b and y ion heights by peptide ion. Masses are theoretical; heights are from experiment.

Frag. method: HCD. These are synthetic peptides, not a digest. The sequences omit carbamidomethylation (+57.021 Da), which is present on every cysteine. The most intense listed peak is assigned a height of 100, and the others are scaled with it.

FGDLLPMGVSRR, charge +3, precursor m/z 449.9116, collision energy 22
(175.119, 2%) [y1]
(205.097, 12%) [b2]
(320.124, 12%) [b3]
(401.721, 31%) [y7++]
(433.208, 4%) [b4]
(458.263, 27%) [y8++]
(514.805, 27%) [y9++]
(546.292, 3%) [b5]
(572.319, 61%) [y10++]
(600.830, 100%) [y11++]

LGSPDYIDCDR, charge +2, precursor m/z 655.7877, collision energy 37
(171.113, 42%) [b2]
(175.119, 42%) [y1]
(258.145, 11%) [b3]
(290.146, 5%) [y2]
(450.177, 67%) [y3]
(527.219, 16%) [y8++]
(565.203, 69%) [y4]
(678.288, 62%) [y5]
(841.351, 100%) [y6]
(956.378, 69%) [y7]
(1053.431, 35%) [y8]
(1140.463, 5%) [y9]
(1197.484, 15%) [y10]

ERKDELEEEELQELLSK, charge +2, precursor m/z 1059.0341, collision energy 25
(147.113, 7%) [y1]
(234.145, 39%) [y2]
(286.151, 7%) [b2]
(347.229, 36%) [y3]
(414.246, 11%) [b3]
(460.313, 35%) [y4]
(529.273, 42%) [b4]
(589.356, 18%) [y5]
(644.289, 5%) [b10++]
(658.315, 15%) [b5]
(700.831, 4%) [b11++]
(717.414, 13%) [y6]
(764.860, 12%) [b12++]
(771.400, 9%) [b6]
(829.381, 58%) [b13++]
(830.498, 16%) [y7]
(885.923, 73%) [b14++]
(900.442, 19%) [b7]
(942.465, 100%) [b15++]
(959.541, 14%) [y8]
(985.981, 60%) [b16++]
(994.513, 40%) [y16++]
(1029.485, 21%) [b8]
(1088.583, 16%) [y9]
(1158.527, 14%) [b9]
(1217.626, 13%) [y10]
(1287.570, 20%) [b10]
(1346.669, 5%) [y11]
(1400.654, 12%) [b11]
(1459.753, 9%) [y12]
(1528.713, 16%) [b12]
(1588.795, 19%) [y13]
(1657.755, 16%) [b13]
(1703.822, 5%) [y14]
(1770.839, 17%) [b14]
(1883.923, 10%) [b15]